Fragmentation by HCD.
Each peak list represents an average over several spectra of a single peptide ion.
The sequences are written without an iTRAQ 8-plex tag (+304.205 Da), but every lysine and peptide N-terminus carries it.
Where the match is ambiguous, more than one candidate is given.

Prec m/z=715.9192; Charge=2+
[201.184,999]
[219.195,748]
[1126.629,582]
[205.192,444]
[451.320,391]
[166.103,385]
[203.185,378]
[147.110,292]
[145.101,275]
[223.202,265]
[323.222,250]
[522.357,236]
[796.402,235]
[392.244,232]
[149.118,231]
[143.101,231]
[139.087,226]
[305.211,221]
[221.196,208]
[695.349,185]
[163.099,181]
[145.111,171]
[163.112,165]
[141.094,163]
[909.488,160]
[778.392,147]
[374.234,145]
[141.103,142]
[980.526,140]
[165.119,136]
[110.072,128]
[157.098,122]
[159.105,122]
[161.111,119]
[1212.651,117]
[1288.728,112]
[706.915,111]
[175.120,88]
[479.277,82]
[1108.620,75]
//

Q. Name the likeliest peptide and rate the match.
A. SSSETIAK, probability 0.99

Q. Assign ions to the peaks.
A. 305.211: cleaved tag; 392.244: b1; 451.320: y1; 479.277: b2; 522.357: y2; 695.349: b4; 706.915: p-H2O^2; 778.392: b5-H2O; 796.402: b5; 909.488: b6; 980.526: b7

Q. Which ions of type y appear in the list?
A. y1 and y2.

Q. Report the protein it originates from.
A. Alkyl hydroperoxide reductase C (ahpC, P0AE08), residues 84 to 91.

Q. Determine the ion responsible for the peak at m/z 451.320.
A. The peak at m/z 451.320 is y1: the last residue (K), charge 1+.

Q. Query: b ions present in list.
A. b1, b2, b4, b5, b6 and b7.